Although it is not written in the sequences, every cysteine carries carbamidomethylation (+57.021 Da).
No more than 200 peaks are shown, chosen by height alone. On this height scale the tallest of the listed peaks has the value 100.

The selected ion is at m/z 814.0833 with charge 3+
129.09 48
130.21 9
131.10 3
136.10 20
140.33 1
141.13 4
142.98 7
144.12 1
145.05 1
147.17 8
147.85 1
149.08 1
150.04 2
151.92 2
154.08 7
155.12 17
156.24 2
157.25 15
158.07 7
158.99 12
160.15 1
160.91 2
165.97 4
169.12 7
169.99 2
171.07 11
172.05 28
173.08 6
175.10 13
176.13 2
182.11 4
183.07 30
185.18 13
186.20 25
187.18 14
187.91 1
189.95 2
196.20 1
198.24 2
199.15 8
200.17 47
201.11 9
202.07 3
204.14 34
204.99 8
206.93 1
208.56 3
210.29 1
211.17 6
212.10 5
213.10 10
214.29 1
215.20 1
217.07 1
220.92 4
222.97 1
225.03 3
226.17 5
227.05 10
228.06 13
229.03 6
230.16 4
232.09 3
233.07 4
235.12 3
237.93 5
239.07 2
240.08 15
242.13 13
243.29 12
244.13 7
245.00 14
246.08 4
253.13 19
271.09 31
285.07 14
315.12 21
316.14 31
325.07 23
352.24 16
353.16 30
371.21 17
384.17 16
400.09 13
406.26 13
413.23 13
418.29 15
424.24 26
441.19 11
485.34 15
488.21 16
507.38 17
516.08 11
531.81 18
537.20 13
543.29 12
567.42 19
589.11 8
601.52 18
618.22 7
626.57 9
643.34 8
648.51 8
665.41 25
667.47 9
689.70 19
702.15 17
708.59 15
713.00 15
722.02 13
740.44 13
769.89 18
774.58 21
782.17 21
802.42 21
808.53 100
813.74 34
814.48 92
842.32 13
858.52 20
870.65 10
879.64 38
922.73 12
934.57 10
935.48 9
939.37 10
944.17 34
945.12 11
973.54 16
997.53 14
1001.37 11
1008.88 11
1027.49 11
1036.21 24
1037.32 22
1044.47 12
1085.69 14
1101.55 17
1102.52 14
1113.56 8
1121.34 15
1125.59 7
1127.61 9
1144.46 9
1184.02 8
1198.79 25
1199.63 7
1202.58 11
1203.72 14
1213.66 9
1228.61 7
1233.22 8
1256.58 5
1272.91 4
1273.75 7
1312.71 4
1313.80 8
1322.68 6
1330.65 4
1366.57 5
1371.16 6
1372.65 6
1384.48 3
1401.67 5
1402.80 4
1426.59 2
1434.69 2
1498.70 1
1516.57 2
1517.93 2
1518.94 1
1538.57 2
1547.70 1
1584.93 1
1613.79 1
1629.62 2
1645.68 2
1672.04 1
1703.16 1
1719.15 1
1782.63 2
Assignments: [(147.17, "y1+"), (204.14, "y2+"), (643.34, "y5+"), (858.52, "y7+"), (973.54, "y8+"), (1044.47, "y9+"), (1101.55, "y10+"), (1202.58, "y11+"), (1273.75, "y12+"), (1330.65, "y13+"), (1401.67, "y14+"), (1516.57, "y15+"), (879.64, "y17++"), (944.17, "y18++"), (667.47, "y19+++"), (1036.21, "y20++"), (1085.69, "y21++"), (1121.34, "y22++"), (200.17, "b2+"), (271.09, "b3+"), (441.19, "b5+"), (406.26, "b8++"), (129.09, "y1-H2O+"), (186.20, "y2-H2O+"), (315.12, "y3-H2O+"), (316.14, "y3-NH3+"), (1256.58, "y12-NH3+"), (1312.71, "y13-H2O+"), (182.11, "b2-H2O+"), (183.07, "b2-NH3+"), (253.13, "b3-H2O+"), (352.24, "b4-H2O+"), (353.16, "b4-NH3+"), (424.24, "b5-NH3+"), (665.41, "b7-H2O+"), (1322.68, "b14-NH3+"), (172.05, "a2+"), (808.53, "precursor-H2O+++"), (136.10, "imm Y"), (1102.52, "y10+ isotope"), (1402.80, "y14+ isotope")]
Top candidate: QAAVAIEKLDAGATGADKSFYEGK
Estimated confidence: 0.99
PTMs: none
Calculated mass: 2439.2282 Da
Error: -0.0 ppm
Intensity explained: 40%
Bonds covered: 19 of 23
Protein match: Broad-specificity linear acyl-CoA dehydrogenase FadE5 (fadE5, Q3L887)
Protein positions: 551-574
Protein's organism: Mycolicibacterium smegmatis
Precursor neutral mass: 2439.228 Da

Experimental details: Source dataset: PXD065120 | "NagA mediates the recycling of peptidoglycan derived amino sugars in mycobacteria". Sampled organism(s): Mycolicibacterium smegmatis. Experimental condition: material: whole cells; medium: Middlebrook 7H9; time: mid-exponential phase (OD600 0.8); genotype: wild type. The proteins had been digested by trypsin. Measured on Orbitrap Fusion. The fragment scans are low resolution (about ±0.5 m/z).